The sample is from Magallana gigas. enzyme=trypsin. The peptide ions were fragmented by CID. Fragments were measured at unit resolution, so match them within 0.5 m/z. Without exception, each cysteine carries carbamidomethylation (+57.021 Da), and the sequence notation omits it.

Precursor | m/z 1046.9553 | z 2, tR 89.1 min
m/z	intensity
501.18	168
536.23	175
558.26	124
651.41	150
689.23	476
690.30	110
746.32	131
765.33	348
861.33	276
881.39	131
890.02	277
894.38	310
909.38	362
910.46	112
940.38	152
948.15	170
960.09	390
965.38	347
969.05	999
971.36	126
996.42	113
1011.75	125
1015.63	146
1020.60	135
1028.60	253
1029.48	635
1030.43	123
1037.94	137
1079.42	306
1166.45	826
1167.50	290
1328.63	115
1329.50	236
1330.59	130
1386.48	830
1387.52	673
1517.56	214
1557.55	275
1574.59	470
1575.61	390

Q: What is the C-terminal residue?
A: K, that is, lysine.

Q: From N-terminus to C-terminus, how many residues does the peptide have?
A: Its length is 20 residues.

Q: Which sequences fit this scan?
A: GVGTGFGMGYSNAENDFQNK
Match probability: 0.99

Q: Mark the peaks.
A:
501.18 → b6-H2O+
536.23 → y4+
558.26 → b7-H2O+
651.41 → y5+
689.23 → b8-H2O+
690.30 → b8-H2O+ 13C
746.32 → b9-H2O+
765.33 → y6+
861.33 → y15++
890.02 → y16++
894.38 → y7+
909.38 → b10-H2O+
910.46 → b10-H2O+ 13C
940.38 → y17++
965.38 → y8+
969.05 → y18++
996.42 → b11-H2O+
1037.94 → precursor-H2O++
1079.42 → y9+
1166.45 → y10+
1167.50 → y10+ 13C
1328.63 → b14+
1329.50 → y11+
1330.59 → y11+ 13C
1386.48 → y12+
1387.52 → y12+ 13C
1517.56 → y13+
1557.55 → b16+
1574.59 → y14+
1575.61 → y14+ 13C

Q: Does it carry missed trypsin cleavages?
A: The peptide contains none.

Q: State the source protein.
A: Cholecystokinin receptor (CGI_10019611, K1PWJ3), residues 412 to 431; number of other genes with the same peptide: 2.

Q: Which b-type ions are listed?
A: b14 and b16.

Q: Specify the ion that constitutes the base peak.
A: The ion y18++ gives the peak at m/z 969.05; it corresponds to the last 18 residues (GTGFGMGYSNAENDFQNK), charge 2+.